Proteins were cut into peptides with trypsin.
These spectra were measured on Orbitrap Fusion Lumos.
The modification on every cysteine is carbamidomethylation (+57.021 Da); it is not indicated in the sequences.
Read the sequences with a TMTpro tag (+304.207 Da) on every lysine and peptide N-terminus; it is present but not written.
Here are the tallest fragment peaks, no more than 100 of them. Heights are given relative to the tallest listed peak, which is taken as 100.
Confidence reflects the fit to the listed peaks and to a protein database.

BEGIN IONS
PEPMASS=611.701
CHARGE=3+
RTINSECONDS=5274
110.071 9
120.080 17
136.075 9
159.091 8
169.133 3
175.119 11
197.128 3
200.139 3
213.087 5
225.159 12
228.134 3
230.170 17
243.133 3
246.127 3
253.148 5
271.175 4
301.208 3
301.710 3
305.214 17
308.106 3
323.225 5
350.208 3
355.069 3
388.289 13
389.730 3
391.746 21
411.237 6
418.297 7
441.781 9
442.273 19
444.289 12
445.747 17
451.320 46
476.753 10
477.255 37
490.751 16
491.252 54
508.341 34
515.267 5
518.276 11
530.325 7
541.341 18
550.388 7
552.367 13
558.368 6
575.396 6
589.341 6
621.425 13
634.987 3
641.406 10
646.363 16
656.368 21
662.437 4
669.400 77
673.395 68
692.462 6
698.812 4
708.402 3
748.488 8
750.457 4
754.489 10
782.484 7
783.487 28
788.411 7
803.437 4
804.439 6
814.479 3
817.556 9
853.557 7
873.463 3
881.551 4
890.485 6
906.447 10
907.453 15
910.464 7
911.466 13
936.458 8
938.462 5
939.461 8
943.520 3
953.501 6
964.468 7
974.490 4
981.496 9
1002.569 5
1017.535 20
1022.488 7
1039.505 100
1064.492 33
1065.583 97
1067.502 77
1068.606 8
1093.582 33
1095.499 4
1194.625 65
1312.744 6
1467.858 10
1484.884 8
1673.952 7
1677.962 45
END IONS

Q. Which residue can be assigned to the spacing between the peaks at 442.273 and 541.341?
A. The interval measures 99.068 and matches valine (V), residue mass 99.068.

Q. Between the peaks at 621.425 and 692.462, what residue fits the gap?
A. The match is alanine (A): gap 71.037, residue mass 71.037.

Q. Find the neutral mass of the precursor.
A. The expression (m/z − 1.00728) × 3 evaluates to 1832.081 Da.

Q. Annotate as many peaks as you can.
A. 110.071 = imm H, 271.175 = b2++, 305.214 = tag ion, 391.746 = b4++, 442.273 = b1, 451.320 = y1, 508.341 = y2, 541.341 = b2, 621.425 = y3, 641.406 = a3, 669.400 = b3, 692.462 = y4, 754.489 = a4, 782.484 = b4, 853.557 = a5, 881.551 = b5

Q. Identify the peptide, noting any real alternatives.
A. HVQLVMEAIGK
Match confidence: confident, 99%

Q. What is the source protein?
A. RRP12-like protein (Rrp12, Q6P5B0), residues 982 to 992.

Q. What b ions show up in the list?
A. b1, b2, b3, b4 and b5.

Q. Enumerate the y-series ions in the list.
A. y1, y2, y3 and y4.